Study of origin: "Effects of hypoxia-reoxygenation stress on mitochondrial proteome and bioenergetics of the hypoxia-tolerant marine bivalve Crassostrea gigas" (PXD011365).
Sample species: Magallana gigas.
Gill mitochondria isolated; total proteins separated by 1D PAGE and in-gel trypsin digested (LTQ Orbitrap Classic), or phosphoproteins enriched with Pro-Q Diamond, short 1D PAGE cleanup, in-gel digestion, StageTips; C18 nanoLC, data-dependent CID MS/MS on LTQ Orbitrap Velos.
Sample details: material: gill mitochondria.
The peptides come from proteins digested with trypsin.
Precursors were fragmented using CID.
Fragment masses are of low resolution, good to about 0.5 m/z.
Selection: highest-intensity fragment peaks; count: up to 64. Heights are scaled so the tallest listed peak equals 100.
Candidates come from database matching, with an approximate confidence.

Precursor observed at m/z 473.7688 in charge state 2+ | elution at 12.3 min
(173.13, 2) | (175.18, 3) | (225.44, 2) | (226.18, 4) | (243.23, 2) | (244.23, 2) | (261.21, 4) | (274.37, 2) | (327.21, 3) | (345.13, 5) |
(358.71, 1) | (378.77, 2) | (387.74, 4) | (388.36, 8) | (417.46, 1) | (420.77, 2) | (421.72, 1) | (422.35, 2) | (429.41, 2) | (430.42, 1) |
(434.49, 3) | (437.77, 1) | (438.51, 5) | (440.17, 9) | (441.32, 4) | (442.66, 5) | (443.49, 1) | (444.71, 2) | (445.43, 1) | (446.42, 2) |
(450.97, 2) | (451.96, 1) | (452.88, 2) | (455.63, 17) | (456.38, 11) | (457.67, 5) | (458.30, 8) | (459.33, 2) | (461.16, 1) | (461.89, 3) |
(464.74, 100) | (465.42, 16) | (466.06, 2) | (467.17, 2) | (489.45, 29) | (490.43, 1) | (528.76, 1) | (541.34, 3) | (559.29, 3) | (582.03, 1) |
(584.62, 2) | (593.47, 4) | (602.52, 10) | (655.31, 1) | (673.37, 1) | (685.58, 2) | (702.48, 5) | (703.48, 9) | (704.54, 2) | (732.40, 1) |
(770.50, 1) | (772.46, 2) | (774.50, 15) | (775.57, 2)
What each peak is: 175.18 y1 | 274.37 y2 | 388.36 y3 | 489.45 y4 | 602.52 y5 | 703.48 y6 | 774.50 y7 | 173.13 b2 | 345.13 b4 | 458.30 b5 | 559.29 b6 | 772.46 b8 | 226.18 b3-H2O | 327.21 b4-H2O | 440.17 b5-H2O | 541.34 b6-H2O | 464.74 precursor-H2O^2 | 441.32 b5-H2O+i | 459.33 b5+i | 490.43 y4+i | 704.54 y6+i | 775.57 y7+i
Candidates:
  ATATLTNVR, probability 99%
Monoisotopic mass: 945.5243 Da; Precursor error: -1.4 ppm; Backbone bonds with an ion: 7 of 8; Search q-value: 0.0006